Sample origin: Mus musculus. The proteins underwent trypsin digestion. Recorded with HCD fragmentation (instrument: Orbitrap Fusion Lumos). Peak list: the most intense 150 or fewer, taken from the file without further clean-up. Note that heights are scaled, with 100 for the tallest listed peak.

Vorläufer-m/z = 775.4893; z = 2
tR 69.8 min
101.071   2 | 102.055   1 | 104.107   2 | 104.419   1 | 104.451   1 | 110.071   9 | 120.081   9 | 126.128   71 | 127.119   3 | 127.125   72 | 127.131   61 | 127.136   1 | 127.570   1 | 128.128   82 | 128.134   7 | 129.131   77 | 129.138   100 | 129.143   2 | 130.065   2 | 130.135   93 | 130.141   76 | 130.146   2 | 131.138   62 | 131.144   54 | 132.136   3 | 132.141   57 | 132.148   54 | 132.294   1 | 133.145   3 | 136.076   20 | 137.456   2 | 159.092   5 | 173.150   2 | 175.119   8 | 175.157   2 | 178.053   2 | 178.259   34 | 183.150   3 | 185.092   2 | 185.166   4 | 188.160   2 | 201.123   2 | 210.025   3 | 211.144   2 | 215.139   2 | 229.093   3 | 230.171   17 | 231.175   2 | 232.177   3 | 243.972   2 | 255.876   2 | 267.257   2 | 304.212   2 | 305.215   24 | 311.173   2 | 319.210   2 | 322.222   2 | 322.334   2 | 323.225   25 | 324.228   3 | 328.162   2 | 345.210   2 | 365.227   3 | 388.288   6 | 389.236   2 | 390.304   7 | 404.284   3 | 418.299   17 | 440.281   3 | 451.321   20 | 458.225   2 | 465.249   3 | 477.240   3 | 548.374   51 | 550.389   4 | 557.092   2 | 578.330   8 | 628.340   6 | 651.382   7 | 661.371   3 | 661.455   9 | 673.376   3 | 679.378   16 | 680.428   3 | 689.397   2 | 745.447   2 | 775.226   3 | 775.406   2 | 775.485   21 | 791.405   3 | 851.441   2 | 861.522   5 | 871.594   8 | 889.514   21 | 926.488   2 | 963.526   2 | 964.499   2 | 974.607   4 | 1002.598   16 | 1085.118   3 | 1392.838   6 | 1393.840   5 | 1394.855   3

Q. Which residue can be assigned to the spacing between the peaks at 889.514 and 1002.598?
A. Peak-to-peak difference 113.084; matches leucine or isoleucine (L/I), residue mass 113.084.

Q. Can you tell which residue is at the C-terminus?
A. K (lysine).

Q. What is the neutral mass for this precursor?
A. That works out to 1548.964 Da: (m/z − 1.00728) × 2.

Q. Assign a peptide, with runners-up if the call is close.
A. [+304.2071]-LC[+57.0215]TPLLPK[+304.2071] - very high, 99%

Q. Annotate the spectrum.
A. 129.138 is tag reporter | 130.135 is tag reporter | 128.128 is tag reporter | 129.131 is tag reporter | 130.141 is tag reporter | 127.125 is tag reporter | 126.128 is tag reporter | 131.138 is tag reporter | 127.131 is tag reporter | 132.141 is tag reporter | 131.144 is tag reporter | 132.148 is tag reporter | 548.374 is y2 | 305.215 is whole tag | 889.514 is b5 | 775.485 is precursor^2+ | 451.321 is y1 | 418.299 is b1 | 1002.598 is b6 | 679.378 is b3 | 661.455 is y3 | 578.330 is b2 | 871.594 is y5 | 651.382 is a3 | 390.304 is a1 | 128.134 is tag reporter | 861.522 is a5 | 974.607 is a6 | 661.371 is b3-18 | 133.145 is tag reporter | 324.228 is internal PLL | 132.136 is tag reporter | 127.119 is tag reporter | 130.146 is tag reporter | 129.143 is tag reporter | 127.136 is tag reporter

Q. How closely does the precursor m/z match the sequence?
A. A theoretical m/z of 775.4852 puts the error at +5.3 ppm.

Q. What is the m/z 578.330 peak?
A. That's b2 at m/z 578.330, in other words the first 2 residues (LC), charge 1+.